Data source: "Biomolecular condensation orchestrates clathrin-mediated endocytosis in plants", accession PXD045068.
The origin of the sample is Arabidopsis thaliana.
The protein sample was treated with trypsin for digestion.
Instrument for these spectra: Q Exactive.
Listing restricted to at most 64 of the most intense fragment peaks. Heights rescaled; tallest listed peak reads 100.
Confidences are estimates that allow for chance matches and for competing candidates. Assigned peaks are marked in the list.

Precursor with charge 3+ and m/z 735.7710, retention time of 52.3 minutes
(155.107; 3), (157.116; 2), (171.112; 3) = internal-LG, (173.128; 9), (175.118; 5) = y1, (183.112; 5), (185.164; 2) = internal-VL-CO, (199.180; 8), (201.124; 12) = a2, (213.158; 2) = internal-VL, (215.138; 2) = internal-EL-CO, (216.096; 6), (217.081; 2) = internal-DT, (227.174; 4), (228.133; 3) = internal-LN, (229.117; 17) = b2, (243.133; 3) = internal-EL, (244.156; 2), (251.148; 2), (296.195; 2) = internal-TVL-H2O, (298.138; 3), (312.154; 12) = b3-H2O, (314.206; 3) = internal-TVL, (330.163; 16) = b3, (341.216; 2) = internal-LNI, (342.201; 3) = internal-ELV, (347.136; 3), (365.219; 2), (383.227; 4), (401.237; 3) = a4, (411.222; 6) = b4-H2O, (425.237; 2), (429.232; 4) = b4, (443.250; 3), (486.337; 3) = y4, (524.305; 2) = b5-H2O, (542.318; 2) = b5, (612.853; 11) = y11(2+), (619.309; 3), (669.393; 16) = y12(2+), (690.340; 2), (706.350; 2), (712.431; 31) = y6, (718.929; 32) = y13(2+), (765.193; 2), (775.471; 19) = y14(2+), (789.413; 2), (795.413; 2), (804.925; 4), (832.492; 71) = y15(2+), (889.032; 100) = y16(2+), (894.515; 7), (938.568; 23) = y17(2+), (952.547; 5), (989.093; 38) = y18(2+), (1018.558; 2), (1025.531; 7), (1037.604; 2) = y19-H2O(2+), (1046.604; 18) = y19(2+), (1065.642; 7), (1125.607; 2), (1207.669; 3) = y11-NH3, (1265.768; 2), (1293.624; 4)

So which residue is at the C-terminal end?
Arginine, written R.

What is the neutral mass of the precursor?
Applying (m/z − 1.00728) × 3 yields 2204.291 Da.

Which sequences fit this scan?
LDTVLNIVLGALRDPELVVR
Probability: 99%

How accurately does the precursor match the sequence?
Theoretical m/z 735.7704; mass error +0.9 ppm.

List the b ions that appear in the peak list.
b2, b3, b4 and b5.

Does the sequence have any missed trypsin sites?
The missed-cleavage count is 1, with no cut after R13.